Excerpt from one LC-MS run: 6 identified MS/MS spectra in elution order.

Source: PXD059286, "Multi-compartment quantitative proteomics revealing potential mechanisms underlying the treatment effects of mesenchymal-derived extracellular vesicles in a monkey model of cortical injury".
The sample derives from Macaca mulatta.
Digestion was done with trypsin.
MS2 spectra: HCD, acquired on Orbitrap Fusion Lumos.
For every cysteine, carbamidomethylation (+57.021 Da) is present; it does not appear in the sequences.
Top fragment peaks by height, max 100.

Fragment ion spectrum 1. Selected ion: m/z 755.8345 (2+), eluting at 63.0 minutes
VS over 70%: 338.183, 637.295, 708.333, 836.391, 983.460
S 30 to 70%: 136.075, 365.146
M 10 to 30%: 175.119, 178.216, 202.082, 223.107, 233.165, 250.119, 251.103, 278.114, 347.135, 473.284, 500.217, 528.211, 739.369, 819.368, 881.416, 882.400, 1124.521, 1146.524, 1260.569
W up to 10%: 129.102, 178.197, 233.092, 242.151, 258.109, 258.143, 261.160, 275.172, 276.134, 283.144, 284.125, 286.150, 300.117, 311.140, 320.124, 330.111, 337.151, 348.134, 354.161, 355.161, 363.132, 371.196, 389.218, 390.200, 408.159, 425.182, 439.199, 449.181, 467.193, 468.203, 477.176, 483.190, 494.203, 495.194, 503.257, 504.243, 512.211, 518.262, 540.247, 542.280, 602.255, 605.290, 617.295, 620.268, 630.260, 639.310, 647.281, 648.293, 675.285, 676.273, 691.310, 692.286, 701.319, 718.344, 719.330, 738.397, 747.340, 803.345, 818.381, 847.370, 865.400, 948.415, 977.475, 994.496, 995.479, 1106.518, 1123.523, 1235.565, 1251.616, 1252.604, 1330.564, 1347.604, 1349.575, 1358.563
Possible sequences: {"YSNYFQAPSDYR": "99%"}
Molecular formula: C69H91N17O22
Theoretical neutral mass: 1509.6525 Da
Matched intensity: 69%
Cleavages seen: 10 of 11
Measured neutral mass: 1509.654 Da
Assigned peaks:
* 983.460 = y8
* 338.183 = y2
* 637.295 = y5
* 708.333 = y6
* 836.391 = y7
* 136.075 = immonium Y
* 365.146 = b3
* 1146.524 = y9
* 819.368 = y7-17
* 250.119 = NY-28 internal
* 500.217 = a4
* 347.135 = b3-18
* 175.119 = y1
* 223.107 = a2
* 1260.569 = y10
* 528.211 = b4
* 251.103 = b2
* 278.114 = NY internal
* 202.082 = SN internal
* 818.381 = y7-18
* 425.182 = NYF internal
* 283.144 = YF-28 internal
* 1347.604 = y11
* 233.092 = b2-18
* 620.268 = y5-17
* 276.134 = FQ internal
* 675.285 = b5
* 439.199 = YFQ internal
* 337.151 = a3
* 691.310 = y6-17
* 647.281 = a5
* 540.247 = y4
* 1330.564 = y11-17
* 311.140 = YF internal
* 803.345 = b6
* 300.117 = PSD internal
Apparently also in the isolation window: FLQEIYNTNNQK (2+, m/z 756.38): b2 261.160, y2 275.172, b3 389.218, y4 503.257, b4 518.262, y6 718.344, y7 881.416, y8 994.496

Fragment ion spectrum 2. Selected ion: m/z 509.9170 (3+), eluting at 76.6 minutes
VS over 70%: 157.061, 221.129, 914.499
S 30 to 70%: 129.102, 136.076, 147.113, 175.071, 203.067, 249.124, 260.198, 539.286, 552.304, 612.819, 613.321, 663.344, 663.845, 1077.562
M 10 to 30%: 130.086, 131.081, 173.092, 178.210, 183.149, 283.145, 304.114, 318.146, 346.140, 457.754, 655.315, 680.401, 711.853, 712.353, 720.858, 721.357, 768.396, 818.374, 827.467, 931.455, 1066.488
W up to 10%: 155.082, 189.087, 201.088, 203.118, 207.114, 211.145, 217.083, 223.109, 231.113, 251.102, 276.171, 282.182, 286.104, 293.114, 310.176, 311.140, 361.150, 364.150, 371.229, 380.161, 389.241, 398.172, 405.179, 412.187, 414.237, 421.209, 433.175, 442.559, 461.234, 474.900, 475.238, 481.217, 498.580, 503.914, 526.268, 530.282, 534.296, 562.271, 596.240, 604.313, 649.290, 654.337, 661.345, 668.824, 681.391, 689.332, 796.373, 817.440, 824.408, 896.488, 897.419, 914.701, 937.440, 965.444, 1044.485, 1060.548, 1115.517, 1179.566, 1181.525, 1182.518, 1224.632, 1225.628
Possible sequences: {"SDTFYSFKYEIK": "99%"}
Molecular formula: C73H102N14O22
Theoretical neutral mass: 1526.7293 Da
Matched intensity: 74%
Cleavages seen: 11 of 11
Measured neutral mass: 1526.729 Da
Assigned peaks:
* 221.129 = TF-28 internal
* 914.499 = y7
* 203.067 = b2
* 1077.562 = y8
* 175.071 = a2
* 260.198 = y2
* 539.286 = y8(2+)
* 663.845 = y10(2+) 13C
* 663.344 = y10(2+)
* 129.102 = y1-18
* 249.124 = TF internal
* 613.321 = y9(2+) 13C
* 147.113 = y1
* 136.076 = immonium Y
* 612.819 = y9(2+)
* 552.304 = y4
* 827.467 = y6
* 283.145 = FY-28 internal
* 130.086 = y1-17
* 721.357 = y11(2+) 13C
* 680.401 = y5
* 457.754 = y7(2+)
* 712.353 = y11-18(2+) 13C
* 711.853 = y11-18(2+)
* 346.140 = DTF-18 internal
* 720.858 = y11(2+)
* 304.114 = b3
* 189.087 = DT-28 internal
* 286.104 = b3-18
* 503.914 = precursor-18(3+)
* 1225.628 = y9 13C
* 389.241 = y3
* 526.268 = YSFK internal
* 217.083 = DT internal
* 534.296 = y4-18
* 293.114 = YE internal
* 412.187 = TFY internal
* 1224.632 = y9
* 251.102 = YS internal
* 276.171 = FK internal
* 371.229 = y3-18
* 311.140 = FY internal
* 530.282 = y8-18(2+)
* 896.488 = y7-18
* 380.161 = FYS-18 internal
* 596.240 = b5-18
* 231.113 = TF-18 internal
* 421.209 = KYE internal
* 433.175 = b4-18
* 654.337 = y10-18(2+)
* 398.172 = FYS internal
* 364.150 = DTF internal
* 223.109 = YS-28 internal
* 414.237 = y6(2+)

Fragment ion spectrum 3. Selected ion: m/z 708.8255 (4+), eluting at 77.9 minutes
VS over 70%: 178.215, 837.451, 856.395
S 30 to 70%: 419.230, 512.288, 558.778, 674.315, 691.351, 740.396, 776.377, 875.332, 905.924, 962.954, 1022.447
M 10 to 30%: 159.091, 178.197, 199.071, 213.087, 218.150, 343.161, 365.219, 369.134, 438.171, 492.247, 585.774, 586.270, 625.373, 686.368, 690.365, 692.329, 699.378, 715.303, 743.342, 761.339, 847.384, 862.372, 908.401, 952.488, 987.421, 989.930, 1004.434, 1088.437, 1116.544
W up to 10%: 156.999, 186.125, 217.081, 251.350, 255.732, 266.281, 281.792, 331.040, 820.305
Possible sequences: {"EAKFTDSENVCQERDADPDIFFAK": "99%"}
Molecular formula: C122H182N32O44S
Theoretical neutral mass: 2831.2708 Da
Matched intensity: 57%
Cleavages seen: 12 of 23
Measured neutral mass: 2831.273 Da
Assigned peaks:
* 837.451 = y7
* 856.395 = y14(2+)
* 419.230 = y7(2+)
* 674.315 = b6-18
* 512.288 = y4
* 776.377 = y13(2+)
* 905.924 = y15(2+)
* 962.954 = y16(2+)
* 1022.447 = b9
* 691.351 = PDIFFA internal
* 740.396 = y6
* 365.219 = y3
* 625.373 = y5
* 218.150 = y2
* 1004.434 = b9-18
* 908.401 = b8
* 952.488 = y8
* 692.329 = b6
* 213.087 = DP internal
* 847.384 = y14-18(2+)
* 343.161 = ENV internal
* 492.247 = KFTD internal
* 199.071 = TD-18 internal
* 217.081 = TD internal

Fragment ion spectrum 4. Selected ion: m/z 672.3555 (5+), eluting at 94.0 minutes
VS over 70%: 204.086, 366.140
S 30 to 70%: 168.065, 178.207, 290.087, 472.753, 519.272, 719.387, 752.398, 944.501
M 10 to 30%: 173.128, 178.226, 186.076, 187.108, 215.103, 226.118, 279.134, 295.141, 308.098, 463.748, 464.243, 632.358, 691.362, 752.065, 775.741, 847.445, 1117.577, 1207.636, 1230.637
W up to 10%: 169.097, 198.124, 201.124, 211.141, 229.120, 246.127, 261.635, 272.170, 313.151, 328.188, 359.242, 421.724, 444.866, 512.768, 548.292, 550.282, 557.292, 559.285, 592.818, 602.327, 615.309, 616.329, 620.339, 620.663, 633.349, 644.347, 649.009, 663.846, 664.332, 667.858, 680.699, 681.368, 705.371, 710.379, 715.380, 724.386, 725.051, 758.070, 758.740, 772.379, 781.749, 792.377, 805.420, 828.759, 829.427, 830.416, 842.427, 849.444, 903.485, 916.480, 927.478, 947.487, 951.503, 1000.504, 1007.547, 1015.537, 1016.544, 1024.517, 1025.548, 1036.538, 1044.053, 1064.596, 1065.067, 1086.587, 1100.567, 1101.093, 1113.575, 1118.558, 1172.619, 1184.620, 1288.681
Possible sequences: {"VDLSFRPSQSLPASHAHLQVTAAPQSLCALR": "90%"}
Molecular formula: C146H237N45O44S
Theoretical neutral mass: 3356.7412 Da
Matched intensity: 38%
Cleavages seen: 14 of 30
Measured neutral mass: 3356.741 Da
Assigned peaks:
* 719.387 = y6
* 472.753 = y8(2+)
* 519.272 = y4
* 944.501 = y8
* 847.445 = y7
* 632.358 = y5
* 463.748 = y8-18(2+)
* 464.243 = y8-17(2+)
* 1117.577 = b10
* 1230.637 = b11
* 215.103 = b2
* 1207.636 = b23(2+)
* 187.108 = a2
* 691.362 = b19(3+)
* 295.141 = PSQ-18 internal
* 359.242 = y3
* 805.420 = b23(3+)
* 829.427 = y7-18
* 550.282 = b10-18(2+)
* 724.386 = b20(3+)
* 1036.538 = b19(2+)
* 1086.587 = y10
* 559.285 = b10(2+)
* 313.151 = PSQ internal
* 927.478 = y8-17
* 781.749 = b22(3+)
* 1000.504 = b28(3+)
* 830.416 = y7-17
* 1016.544 = y9 13C
* 1015.537 = y9
* 758.070 = b21(3+)
* 328.188 = b3

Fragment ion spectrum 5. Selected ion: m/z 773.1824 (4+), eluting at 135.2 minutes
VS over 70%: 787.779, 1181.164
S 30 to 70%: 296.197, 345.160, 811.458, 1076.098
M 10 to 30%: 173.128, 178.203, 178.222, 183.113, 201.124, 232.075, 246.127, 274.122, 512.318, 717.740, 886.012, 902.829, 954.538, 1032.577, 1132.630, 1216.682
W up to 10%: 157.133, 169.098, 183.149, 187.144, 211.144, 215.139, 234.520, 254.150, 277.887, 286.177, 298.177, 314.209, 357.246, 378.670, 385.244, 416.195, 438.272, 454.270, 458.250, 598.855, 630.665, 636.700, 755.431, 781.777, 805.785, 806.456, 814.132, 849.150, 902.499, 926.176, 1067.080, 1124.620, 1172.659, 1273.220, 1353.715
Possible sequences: {"VTLACLAPLSGVHFQLWRGEKELLVPR": "90%"}
Molecular formula: C142H229N39O36S
Theoretical neutral mass: 3088.7008 Da
Matched intensity: 85%
Cleavages seen: 12 of 26
Measured neutral mass: 3088.700 Da
Assigned peaks:
* 1181.164 = y20(2+)
* 787.779 = y20(3+)
* 811.458 = y21(3+)
* 345.160 = LAC internal
* 296.197 = b3-18
* 1076.098 = y18(2+)
* 1216.682 = y21(2+)
* 954.538 = y15(2+)
* 1032.577 = y17(2+)
* 902.829 = y23(3+) 13C
* 246.127 = CL-28 internal
* 201.124 = b2
* 173.128 = a2
* 1132.630 = y19(2+)
* 274.122 = CL internal
* 183.113 = b2-18
* 232.075 = AC internal
* 717.740 = y18(3+)
* 886.012 = y14(2+)
* 187.144 = TL-28 internal
* 1273.220 = y22(2+)
* 926.176 = y24(3+)
* 849.150 = y22(3+)
* 385.244 = b4
* 314.209 = b3
* 215.139 = TL internal
* 416.195 = ACLA internal
* 902.499 = y23(3+)
* 598.855 = y10(2+)
* 298.177 = PLS internal
* 1172.659 = y20-17(2+)
* 1067.080 = y18-18(2+)
* 636.700 = y15(3+)
* 286.177 = TLA internal
* 183.149 = PL-28 internal
* 454.270 = PLSGV internal
* 755.431 = y19(3+)
* 211.144 = PL internal
* 169.098 = AP internal

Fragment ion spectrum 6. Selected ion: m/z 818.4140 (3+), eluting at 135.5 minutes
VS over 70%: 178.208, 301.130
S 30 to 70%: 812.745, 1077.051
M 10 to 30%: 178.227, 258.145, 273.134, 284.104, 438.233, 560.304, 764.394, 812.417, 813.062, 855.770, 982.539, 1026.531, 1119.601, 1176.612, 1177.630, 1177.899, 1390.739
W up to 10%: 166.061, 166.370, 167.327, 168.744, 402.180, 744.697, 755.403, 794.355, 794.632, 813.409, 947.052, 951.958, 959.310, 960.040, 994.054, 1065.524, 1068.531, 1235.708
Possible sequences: {"YHTDTGFLQTLGHNLFGLYQK": "90%"}
Molecular formula: C114H165N29O32
Theoretical neutral mass: 2452.2175 Da
Matched intensity: 55%
Cleavages seen: 9 of 20
Measured neutral mass: 2452.220 Da
Assigned peaks:
* 301.130 = b2
* 1077.051 = y19(2+)
* 812.745 = precursor-17(3+)
* 273.134 = a2
* 1176.612 = y10
* 812.417 = precursor-18(3+)
* 438.233 = y3
* 258.145 = y2-17
* 1390.739 = y12
* 982.539 = y8
* 1026.531 = y18(2+)
* 560.304 = y9(2+)
* 1119.601 = y9
* 402.180 = b3
* 1068.531 = y19-17(2+)
* 755.403 = y6
* 951.958 = b17(2+)